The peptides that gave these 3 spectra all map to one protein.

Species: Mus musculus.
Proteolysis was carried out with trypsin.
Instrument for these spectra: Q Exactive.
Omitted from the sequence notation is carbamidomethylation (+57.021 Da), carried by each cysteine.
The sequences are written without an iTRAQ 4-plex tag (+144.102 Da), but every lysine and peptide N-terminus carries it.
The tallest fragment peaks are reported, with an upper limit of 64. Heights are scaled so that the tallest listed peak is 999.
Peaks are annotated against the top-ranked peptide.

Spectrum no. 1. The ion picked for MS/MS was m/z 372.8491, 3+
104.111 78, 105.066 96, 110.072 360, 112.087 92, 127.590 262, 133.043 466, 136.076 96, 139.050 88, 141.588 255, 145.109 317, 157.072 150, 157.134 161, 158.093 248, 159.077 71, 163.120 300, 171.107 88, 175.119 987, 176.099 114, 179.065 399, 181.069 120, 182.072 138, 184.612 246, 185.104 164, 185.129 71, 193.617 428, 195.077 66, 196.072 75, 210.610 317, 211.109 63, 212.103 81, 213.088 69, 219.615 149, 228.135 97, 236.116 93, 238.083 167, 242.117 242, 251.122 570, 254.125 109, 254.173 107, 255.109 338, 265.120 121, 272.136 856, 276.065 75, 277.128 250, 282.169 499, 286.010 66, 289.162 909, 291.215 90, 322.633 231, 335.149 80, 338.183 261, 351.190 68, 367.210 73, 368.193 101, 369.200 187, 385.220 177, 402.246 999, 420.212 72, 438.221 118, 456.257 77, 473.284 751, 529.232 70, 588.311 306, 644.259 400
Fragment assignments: y1 +R (175.119), y2 +N (289.162), y3 +L (402.246), y4 +A (473.284), y5 +D (588.311), b1 +H (282.169), b1++ (141.588), b2 +S (369.200), b2++ (185.104), b3 +C (529.232), b3++ (265.120), b4 +D (644.259), b4++ (322.633), y1-NH3 (158.093), y2-NH3 (272.136), y3-NH3 (385.220), y4-NH3 (456.257), b2-H2O (351.190), b2-H2O++ (176.099), a1 (254.173), internal-AL-CO (157.134), internal-AL (185.129), internal-LN (228.135), internal-CD (276.065), H immonium (110.072), R-NH3 immonium (112.087), C(cam) immonium (133.043), cleaved tag (145.109)
Possible peptides:
1) HSCDALNR	firm

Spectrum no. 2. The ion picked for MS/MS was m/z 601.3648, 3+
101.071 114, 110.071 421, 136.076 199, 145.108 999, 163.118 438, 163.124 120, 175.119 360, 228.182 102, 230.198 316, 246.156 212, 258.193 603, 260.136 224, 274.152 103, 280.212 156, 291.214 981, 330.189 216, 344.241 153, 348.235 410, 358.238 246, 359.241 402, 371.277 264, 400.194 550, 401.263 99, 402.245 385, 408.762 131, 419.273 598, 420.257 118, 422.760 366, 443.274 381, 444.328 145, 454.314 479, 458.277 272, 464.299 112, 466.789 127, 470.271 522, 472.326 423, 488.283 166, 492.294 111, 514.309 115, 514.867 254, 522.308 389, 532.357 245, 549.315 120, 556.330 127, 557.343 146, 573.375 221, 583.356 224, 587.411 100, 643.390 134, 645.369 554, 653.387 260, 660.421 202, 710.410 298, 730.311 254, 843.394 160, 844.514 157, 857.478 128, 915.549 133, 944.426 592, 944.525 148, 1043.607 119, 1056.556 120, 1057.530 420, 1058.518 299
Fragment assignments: y1 +K (291.214), y2 +Q (419.273), y3 +L (532.357), y4 +Q (660.421), b3 +KGI (587.411), b4++ +Q (358.238), b5 +E (844.514), b5++ (422.760), b6 +A (915.549), b6++ (458.277), b7 +Q (1043.607), b7++ (522.308), y2-H2O (401.263), y2-NH3 (402.245), y4-NH3 (643.390), Q immonium (101.071), cleaved tag (145.108)
Possible peptides:
1) KGIQEAQVQLQK	firm

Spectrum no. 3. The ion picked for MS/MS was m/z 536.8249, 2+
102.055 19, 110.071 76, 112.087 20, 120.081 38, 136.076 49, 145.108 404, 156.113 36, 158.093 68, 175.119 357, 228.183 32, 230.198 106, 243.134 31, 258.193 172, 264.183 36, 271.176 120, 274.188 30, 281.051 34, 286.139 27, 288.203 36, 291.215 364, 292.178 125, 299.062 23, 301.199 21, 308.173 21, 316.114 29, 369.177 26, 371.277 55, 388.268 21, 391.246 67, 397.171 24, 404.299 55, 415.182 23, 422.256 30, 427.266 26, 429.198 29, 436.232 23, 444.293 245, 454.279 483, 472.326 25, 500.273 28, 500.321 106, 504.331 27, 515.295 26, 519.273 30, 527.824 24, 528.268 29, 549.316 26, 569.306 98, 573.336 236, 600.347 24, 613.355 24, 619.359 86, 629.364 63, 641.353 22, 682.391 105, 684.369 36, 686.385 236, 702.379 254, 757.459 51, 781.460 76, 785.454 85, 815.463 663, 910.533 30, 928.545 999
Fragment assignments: y1 +R (175.119), y2 +L (288.203), y4 +GV (444.293), y5 +E (573.336), y6 +E (702.379), y7 +L (815.463), b1 +L (258.193), b2 +L (371.277), b3 +E (500.321), b4 +E (629.364), b5 +G (686.385), b6 +V (785.454), y1-NH3 (158.093), y2-NH3 (271.176), y4-NH3 (427.266), y6-H2O (684.369), a1 (230.198), a3 (472.326), a6 (757.459), precursor-H2O++ (527.824), internal-LE (243.134), internal-EGV (286.139), internal-EEG (316.114), internal-EEGV (415.182), internal-LEEG (429.198), E immonium (102.055), R-NH3 immonium (112.087), cleaved tag (145.108)
Possible peptides:
1) LLEEGVLR	firm

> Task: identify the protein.
Pyridoxal-dependent decarboxylase domain-containing protein 1 (Pdxdc1, Q99K01).

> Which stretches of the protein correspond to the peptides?
HSCDALNR (423-430), KGIQEAQVQLQK (615-626), LLEEGVLR (632-639).

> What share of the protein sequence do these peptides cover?
A total of 28 of 787 residues (4%).